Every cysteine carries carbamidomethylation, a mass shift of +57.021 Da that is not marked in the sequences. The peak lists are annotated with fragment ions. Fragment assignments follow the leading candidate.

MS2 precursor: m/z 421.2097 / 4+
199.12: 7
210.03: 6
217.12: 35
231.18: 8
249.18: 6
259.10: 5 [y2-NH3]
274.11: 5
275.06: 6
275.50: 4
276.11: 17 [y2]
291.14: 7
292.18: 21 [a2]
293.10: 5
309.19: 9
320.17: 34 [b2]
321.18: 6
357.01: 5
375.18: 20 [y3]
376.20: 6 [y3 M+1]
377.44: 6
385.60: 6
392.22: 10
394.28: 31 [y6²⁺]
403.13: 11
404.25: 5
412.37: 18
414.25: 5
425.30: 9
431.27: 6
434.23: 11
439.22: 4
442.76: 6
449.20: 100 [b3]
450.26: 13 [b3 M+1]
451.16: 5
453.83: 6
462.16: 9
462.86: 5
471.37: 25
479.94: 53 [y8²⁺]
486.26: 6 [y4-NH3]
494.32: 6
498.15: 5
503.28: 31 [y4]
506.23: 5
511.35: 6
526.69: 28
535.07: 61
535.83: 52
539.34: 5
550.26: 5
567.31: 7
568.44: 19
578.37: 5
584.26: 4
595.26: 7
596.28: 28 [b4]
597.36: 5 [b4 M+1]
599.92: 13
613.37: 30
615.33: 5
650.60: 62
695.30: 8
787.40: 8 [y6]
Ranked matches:
1) RYEFQGNHFQVTR 0.99
Elemental formula: C75H108N24O21
Precursor error: -1.4 ppm
Explained intensity: 39%
Neutral mass: 1680.810 Da
Order taken from the database: R1-Y2, G6-N7, H8-F9, T12-R13

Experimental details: The sample analysed here came from Mus musculus. The study asks which proteins the TP53 target E3 ubiquitin ligase RNF144B controls during suppression of transformation. Oncogene-expressing (E1A and HRas G12V) mouse embryonic fibroblasts carrying a control shRNA against Renilla luciferase or an shRNA against Rnf144b were compared by label-free steady-state proteomics in three biological replicates each. Digest: trypsin. Which instrument and fragmentation? Orbitrap Eclipse and HCD. Fragments were measured at unit resolution, so match them within 0.5 m/z.